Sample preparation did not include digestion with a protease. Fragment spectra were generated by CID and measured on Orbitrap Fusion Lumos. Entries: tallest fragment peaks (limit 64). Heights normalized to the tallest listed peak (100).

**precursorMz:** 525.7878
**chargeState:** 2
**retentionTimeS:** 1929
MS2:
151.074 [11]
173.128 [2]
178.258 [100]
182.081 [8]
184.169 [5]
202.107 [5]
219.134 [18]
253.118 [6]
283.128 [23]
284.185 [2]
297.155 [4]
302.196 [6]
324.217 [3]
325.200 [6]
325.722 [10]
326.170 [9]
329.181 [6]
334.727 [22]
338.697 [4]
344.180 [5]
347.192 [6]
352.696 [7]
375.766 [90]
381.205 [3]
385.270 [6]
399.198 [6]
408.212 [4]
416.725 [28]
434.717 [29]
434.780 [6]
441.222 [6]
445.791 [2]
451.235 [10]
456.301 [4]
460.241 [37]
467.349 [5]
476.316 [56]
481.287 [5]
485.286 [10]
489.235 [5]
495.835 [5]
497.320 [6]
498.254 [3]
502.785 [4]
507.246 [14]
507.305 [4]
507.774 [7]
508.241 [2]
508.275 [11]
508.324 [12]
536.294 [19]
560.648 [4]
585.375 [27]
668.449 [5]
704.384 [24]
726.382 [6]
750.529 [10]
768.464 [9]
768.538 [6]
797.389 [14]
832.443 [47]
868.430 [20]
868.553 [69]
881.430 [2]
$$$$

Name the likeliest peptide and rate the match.
APRPNPAQSL - firm, 99%

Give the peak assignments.
mz,ion
219.13,y2
347.19,y3
726.38,y7
325.20,b3
536.29,b5
704.38,b7
352.70,b7++
832.44,b8
416.73,b8++
460.24,b9++
329.18,y3-H2O
498.25,y5-NH3
344.18,b7-NH3++
408.21,b8-NH3++
451.24,b9-H2O++
297.16,PAQ internal